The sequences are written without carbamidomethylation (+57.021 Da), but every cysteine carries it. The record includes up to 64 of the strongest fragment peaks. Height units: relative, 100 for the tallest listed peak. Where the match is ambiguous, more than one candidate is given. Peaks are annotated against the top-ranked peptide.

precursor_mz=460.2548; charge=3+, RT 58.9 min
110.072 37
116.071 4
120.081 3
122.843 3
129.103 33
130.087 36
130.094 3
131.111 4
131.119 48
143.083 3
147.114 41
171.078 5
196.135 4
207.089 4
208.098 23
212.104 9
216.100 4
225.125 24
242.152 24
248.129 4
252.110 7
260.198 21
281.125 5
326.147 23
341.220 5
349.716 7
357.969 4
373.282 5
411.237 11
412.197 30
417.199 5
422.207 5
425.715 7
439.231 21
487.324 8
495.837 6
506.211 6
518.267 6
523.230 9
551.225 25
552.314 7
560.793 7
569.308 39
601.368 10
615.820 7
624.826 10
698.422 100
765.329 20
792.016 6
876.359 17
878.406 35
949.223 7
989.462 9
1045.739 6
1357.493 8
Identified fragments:
y1 +K 147.114
y2 +L 260.198
y3 +L 373.282
y4 +N 487.324
y5 +N 601.368
y6 +P 698.422
y6^2 349.716
y10^2 569.308
b2 +LQ 242.152
y1-H2O 129.103
y1-NH3 130.087
y10-NH3^2 560.793
y11-NH3^2 624.826
b2-NH3 225.125
b9-NH3 989.462
int(PN) 212.104
int(QS) 216.100
int(NH) 252.110
int(PNN) 326.147
int(NLL) 341.220
int(PNNL) 439.231
int(PNNLL) 552.314
Imm-H 110.072
Proposed peptide: LQSTNHPNNLLK
Conf.: almost certain, 99%
Other contenders: none
Mods: none | Chemical formula: C59H99N19O19 | Monoisotopic mass: 1377.7365 Da | Intensity explained: 59% | Organism: Homo sapiens

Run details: Material from Homo sapiens was analysed. The sample was digested using trypsin. Method used for fragmentation: HCD.